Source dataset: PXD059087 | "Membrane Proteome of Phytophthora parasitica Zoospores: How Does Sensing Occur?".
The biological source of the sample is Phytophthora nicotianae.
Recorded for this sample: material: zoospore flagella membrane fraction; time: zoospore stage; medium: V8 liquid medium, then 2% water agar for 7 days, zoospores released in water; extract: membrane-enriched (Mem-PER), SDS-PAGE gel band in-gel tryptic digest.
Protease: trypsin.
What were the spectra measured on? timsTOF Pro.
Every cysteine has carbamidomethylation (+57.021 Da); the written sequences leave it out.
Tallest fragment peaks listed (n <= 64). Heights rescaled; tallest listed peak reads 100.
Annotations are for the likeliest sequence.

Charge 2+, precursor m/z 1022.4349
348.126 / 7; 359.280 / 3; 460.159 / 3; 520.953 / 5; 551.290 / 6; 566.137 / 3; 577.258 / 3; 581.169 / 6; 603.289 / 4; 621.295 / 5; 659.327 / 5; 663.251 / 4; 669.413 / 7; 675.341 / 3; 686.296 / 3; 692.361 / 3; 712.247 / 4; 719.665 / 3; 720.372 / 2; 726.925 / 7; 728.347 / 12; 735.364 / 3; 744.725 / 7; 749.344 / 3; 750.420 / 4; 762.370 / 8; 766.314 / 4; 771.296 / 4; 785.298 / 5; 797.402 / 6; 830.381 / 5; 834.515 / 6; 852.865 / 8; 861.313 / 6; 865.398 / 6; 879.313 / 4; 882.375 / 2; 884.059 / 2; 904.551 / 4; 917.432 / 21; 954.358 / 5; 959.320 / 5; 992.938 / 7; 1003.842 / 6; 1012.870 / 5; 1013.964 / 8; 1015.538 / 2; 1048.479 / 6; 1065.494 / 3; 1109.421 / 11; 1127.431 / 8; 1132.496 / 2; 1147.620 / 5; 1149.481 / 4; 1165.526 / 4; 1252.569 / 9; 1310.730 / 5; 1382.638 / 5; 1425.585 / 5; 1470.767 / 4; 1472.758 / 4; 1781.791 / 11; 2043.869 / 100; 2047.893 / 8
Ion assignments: y6 749.344, y8 917.432, y10 1165.526, y11 1252.569, b3 348.126, b5 663.251, b7 879.313, b9 1127.431, b7-H2O 861.313, b9-H2O 1109.421, prec 2043.869
Top hit: MTDWEESTFPAEDQETK
Confidence: strong
Mods: none; Elemental formula: C87H126N20O35S; Precursor mass error: +6.7 ppm; Share of listed intensity explained: 40%; Bond coverage: 6 of 16; Measured neutral mass: 2042.855 Da